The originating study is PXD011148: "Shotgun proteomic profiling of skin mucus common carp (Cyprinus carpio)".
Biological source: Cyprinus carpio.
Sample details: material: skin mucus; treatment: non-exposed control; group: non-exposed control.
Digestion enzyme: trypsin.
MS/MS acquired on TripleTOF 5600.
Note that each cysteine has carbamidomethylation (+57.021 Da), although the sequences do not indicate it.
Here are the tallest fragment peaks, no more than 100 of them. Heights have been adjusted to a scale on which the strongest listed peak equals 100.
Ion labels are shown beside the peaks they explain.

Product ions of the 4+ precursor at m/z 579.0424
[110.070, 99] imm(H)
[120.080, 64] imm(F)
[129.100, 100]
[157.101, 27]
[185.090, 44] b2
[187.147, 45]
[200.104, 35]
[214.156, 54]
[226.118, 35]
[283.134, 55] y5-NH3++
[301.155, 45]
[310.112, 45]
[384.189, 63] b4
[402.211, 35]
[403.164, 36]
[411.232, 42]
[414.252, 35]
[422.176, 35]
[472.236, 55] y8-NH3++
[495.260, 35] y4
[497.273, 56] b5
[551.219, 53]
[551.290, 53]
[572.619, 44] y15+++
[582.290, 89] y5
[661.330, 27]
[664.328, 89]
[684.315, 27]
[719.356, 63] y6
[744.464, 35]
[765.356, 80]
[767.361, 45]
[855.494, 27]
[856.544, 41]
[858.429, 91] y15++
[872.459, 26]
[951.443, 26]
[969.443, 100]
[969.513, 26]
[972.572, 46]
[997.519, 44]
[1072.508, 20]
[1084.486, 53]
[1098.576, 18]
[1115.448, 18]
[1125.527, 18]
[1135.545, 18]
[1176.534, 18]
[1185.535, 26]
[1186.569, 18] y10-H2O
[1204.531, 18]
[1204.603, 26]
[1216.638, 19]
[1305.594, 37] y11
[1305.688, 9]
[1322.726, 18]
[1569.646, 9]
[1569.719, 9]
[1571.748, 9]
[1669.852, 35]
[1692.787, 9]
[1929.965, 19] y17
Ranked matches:
* SPAQLTPGQKTEDQIHSSFNK | very likely
Calculated monoisotopic mass: 2312.1397 Da
Precursor error: +0.3 ppm
Explained intensity: 33%
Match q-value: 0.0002
Stretches of unproven order: S1-P2, A3-Q4, P7-K10, T11-I15, S18-K21